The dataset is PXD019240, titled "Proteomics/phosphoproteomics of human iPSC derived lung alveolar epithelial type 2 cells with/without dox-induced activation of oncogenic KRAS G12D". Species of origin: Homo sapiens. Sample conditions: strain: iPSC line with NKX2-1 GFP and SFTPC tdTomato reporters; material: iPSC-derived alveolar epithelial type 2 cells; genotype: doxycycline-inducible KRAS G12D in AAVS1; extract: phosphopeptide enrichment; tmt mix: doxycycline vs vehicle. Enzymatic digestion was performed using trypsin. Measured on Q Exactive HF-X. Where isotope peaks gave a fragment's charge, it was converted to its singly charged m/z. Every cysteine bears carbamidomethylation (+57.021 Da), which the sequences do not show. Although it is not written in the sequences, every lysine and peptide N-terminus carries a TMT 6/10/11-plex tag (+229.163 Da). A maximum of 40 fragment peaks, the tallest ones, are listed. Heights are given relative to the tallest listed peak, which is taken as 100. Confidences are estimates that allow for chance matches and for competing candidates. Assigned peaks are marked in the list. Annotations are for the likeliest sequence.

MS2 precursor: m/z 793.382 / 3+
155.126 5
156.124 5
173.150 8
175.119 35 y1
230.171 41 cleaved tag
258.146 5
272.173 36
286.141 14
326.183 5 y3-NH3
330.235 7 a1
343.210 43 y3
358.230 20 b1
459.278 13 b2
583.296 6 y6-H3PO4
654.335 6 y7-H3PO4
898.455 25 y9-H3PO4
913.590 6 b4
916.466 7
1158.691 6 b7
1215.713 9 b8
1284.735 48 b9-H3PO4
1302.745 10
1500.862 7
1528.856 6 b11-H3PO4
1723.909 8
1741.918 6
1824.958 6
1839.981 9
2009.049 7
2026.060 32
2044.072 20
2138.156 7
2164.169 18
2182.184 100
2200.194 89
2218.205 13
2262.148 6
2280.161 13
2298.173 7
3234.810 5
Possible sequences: {"QTPKTGSGS(ph)PFAGNS(ph)PAR": 0.98}
Modifications: phosphorylation on S9 and phosphorylation on S15
Formula: C90[13C]8H160N26[15N]2O36P2
Intensity explained: 38%
Cleavages seen: 7 of 17
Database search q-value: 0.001
Source protein: Zinc finger CCCH domain-containing protein 4 (ZC3H4, Q9UPT8)
Taxon: Homo sapiens
Order taken from the database: P3-K4, T5-S7, S9-S15, P16-A17